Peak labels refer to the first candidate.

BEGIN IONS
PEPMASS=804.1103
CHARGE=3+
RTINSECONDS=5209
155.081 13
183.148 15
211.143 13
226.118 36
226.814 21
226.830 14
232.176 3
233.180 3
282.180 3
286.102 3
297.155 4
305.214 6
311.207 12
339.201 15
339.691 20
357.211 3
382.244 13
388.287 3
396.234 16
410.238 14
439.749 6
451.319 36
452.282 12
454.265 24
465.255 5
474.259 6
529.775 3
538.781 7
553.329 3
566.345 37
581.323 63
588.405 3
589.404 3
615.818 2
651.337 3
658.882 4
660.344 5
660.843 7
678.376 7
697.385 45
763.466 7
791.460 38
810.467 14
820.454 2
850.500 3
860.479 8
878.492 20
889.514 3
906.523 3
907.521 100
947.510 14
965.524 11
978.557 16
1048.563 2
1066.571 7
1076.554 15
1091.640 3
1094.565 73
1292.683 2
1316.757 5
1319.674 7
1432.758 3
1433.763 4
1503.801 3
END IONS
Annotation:
y_1 +K(+304.21): 451.319
y_2 +D: 566.345
y_3 +M: 697.385
y_4 +L: 810.467
y_5 +P: 907.521
y_5 2+: 454.265
y_6 +A: 978.557
y_7 +L: 1091.640
y_10 +PGA: 1316.757
y_10 2+: 658.882
b_1 +(+304.21)-F: 452.282
b_2 +E: 581.323
b_3 +P: 678.376
b_4 +L: 791.460
b_5 +S: 878.492
b_6 +S: 965.524
b_7 +E: 1094.565
b_10 +PGA: 1319.674
b_11 +L: 1432.758
b_12 +A: 1503.801
y_5-H2O: 889.514
b_5-H2O: 860.479
b_6-H2O: 947.510
b_7-H2O: 1076.554
a_2: 553.329
a_4: 763.466
a_5: 850.500
a_7: 1066.571
int. PG: 155.081
int. PL-CO: 183.148
int. PL: 211.143
int. PGA: 226.118
int. LAP: 282.180
int. PGAL: 339.201
int. PGALA: 410.238
cleaved tag: 305.214
b_11 isotope: 1433.763
Call: (+304.21)-FEPLSSEPGALAPLMDK(+304.21) (99%)
PTMs: a TMTpro tag on the N-terminus and a TMTpro tag on K17
Elemental formula: C97[13C]14H178N20[15N]4O32S
Intensity explained: 80%
Bonds covered: 14 of 16

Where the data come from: The protein sample was treated with trypsin for digestion. The instrument used was Orbitrap Fusion Lumos.